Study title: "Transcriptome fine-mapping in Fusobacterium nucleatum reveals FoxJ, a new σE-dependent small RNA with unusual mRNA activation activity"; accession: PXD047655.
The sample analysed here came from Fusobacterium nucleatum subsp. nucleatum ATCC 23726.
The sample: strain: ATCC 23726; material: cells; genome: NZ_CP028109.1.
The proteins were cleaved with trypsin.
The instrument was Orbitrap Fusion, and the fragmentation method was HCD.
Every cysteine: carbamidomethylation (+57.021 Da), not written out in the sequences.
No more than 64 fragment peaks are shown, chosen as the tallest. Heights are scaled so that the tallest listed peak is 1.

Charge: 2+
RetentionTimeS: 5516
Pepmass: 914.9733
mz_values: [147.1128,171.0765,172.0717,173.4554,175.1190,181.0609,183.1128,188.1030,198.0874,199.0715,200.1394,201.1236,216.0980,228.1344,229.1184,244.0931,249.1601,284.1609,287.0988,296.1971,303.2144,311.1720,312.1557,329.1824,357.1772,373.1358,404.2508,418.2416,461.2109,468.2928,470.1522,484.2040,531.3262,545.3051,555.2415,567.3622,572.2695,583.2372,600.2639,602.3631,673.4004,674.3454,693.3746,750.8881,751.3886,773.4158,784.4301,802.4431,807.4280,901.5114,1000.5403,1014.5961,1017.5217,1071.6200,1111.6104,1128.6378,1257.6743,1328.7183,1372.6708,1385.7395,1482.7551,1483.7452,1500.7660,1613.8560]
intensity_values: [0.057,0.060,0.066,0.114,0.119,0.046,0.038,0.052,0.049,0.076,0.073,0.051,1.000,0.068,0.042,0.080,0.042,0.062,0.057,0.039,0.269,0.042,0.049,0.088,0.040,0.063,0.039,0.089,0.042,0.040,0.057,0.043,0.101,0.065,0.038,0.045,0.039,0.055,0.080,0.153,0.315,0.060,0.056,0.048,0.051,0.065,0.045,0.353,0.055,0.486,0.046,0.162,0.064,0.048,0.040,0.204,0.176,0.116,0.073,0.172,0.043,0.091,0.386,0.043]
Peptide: DGNYIISISKDSEFLK (confidence 0.45)
Measured neutral mass: 1827.932 Da
Annotation: 147.1128 y1, 287.0988 b3